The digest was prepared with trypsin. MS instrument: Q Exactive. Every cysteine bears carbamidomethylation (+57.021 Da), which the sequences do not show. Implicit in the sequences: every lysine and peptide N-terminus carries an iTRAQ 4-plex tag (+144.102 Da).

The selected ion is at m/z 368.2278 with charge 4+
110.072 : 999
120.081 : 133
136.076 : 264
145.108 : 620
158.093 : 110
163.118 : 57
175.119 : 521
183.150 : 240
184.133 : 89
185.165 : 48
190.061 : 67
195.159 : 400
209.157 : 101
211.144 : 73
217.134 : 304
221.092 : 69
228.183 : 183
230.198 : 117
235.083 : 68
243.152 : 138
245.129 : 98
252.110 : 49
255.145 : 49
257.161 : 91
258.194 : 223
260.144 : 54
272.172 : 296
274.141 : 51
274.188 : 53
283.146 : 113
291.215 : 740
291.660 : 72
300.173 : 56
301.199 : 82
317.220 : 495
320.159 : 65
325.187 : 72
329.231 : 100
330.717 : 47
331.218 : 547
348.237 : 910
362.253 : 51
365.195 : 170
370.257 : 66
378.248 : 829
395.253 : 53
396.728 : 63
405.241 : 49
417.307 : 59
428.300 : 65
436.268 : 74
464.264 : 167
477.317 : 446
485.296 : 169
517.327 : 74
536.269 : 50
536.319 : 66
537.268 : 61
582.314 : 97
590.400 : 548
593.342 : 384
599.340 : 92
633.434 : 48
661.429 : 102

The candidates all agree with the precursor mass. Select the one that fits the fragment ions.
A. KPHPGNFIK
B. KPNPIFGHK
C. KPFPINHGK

Option C. Counting the matched b and y ions gives 3 for A, 5 for B and 11 for C.

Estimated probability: 99%
Peaks accounted for: y1 at 291.215, y2 at 348.237, y3 at 485.296, y3++ at 243.152, y4 at 599.340, y4++ at 300.173, y6++ at 405.241, b1 at 417.307, b1++ at 209.157, b3 at 661.429, b3++ at 331.218, y1-NH3 at 274.188, y4-NH3 at 582.314, y4-NH3++ at 291.660, y6-NH3++ at 396.728, a3 at 633.434, internal PIN at 325.187, internal INH at 365.195, immonium H at 110.072, immonium F at 120.081, tag ion at 145.108